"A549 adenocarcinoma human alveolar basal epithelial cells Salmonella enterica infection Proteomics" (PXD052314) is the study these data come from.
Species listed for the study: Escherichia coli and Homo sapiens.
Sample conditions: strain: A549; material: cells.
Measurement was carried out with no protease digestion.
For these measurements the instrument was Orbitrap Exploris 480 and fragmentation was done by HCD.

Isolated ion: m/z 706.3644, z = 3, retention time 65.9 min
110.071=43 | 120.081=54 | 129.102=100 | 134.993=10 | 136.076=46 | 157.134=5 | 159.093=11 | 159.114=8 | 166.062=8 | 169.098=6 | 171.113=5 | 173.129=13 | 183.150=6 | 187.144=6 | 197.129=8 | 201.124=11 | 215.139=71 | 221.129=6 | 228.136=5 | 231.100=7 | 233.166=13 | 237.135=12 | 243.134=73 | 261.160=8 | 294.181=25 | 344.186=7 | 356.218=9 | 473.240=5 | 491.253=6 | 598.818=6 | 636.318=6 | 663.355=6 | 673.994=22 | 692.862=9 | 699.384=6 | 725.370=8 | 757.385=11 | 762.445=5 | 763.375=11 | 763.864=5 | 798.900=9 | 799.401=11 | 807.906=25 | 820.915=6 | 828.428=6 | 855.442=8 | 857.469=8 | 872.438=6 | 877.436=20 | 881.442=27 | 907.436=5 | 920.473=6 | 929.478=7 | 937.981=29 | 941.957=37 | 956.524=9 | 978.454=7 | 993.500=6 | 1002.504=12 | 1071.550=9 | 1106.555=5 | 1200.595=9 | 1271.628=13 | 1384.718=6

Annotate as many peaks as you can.
y2 +KF at 294.181, y5 +NYK at 699.384, y6 +E at 828.428, y7 +K at 956.524, y8 +D at 1071.550, y9 +E at 1200.595, y10 +A at 1271.628, y10^2+ at 636.318, y11 +L at 1384.718, y11^2+ at 692.862, y12^2+ +E at 757.385, y13^2+ +T at 807.906, y14^2+ +F at 881.442, y15^2+ +L at 937.981, y16^2+ +E at 1002.504, b2 +LE at 243.134, b3 +L at 356.218, y13-H2O^2+ at 798.900, y14-H2O^2+ at 872.438, y15-NH3^2+ at 929.478, y16-H2O^2+ at 993.500, a2 at 215.139, TE internal at 231.100, LF-CO internal at 233.166, LF internal at 261.160, ELFT internal at 491.253, imm F at 120.081, imm Y at 136.076, y13-H2O^2+ iso1 at 799.401

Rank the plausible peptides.
LELFTELAEDKENYKKF
Assignment confidence: near certain

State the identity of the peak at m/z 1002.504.
For m/z 1002.504, the assignment is y16^2+: the last 16 residues (ELFTELAEDKENYKKF), charge 2+.